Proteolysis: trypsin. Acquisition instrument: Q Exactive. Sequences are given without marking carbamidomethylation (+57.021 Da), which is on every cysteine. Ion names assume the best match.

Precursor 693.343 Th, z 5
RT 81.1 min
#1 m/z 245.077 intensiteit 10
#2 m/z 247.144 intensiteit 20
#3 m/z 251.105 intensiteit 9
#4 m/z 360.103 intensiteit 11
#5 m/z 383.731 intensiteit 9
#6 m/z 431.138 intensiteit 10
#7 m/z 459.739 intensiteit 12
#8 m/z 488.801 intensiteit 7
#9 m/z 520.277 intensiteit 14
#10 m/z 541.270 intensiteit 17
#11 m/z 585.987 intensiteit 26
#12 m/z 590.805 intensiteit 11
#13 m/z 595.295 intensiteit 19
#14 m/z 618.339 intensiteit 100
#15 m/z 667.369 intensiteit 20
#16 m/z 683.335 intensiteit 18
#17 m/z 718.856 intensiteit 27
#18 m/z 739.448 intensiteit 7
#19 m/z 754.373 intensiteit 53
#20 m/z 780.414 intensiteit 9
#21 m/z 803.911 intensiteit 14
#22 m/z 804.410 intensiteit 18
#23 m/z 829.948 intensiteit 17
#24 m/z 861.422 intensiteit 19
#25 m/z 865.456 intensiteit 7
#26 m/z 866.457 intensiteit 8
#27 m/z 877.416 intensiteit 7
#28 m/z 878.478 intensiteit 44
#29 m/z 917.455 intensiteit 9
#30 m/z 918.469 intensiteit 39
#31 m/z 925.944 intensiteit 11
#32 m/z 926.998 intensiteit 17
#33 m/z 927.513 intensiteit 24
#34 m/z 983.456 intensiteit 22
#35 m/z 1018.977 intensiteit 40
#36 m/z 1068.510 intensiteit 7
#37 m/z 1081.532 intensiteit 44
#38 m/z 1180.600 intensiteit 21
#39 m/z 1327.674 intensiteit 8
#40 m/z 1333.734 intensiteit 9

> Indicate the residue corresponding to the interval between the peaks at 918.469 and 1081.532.
The match is tyrosine (Y): gap 163.063, residue mass 163.063.

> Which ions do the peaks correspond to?
595.295 y5 | 780.414 y7 +GK | 683.335 y12++ | 718.856 y13++ +A | 754.373 y14++ +A | 803.911 y15++ +V | 861.422 y16++ +D | 925.944 y17++ +E | 983.456 y18++ +D | 1018.977 y19++ +A | 1068.510 y20++ +V | 918.469 b8 | 459.739 b8++ | 1081.532 b9 +Y | 541.270 b9++ | 1180.600 b10 +V | 590.805 b10++ | 1327.674 b11 +F | 245.077 int(DE) | 247.144 int(VF) | 360.103 int(DED) | 431.138 int(ADED) | 804.410 y15++ 13C

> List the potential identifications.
{"TDLRPTYAYVFVADEDVAAFEATHGKPHGER": "99%"}

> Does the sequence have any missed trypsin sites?
No, none.

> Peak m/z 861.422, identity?
m/z 861.422 is assigned as y16++, that is, the last 16 residues (DVAAFEATHGKPHGER), charge 2+.

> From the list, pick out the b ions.
b8, b9, b10 and b11.

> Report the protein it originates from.
ATP-dependent helicase, DEAD/DEAH-box family (dedA, Q1D015), residues 768 to 798.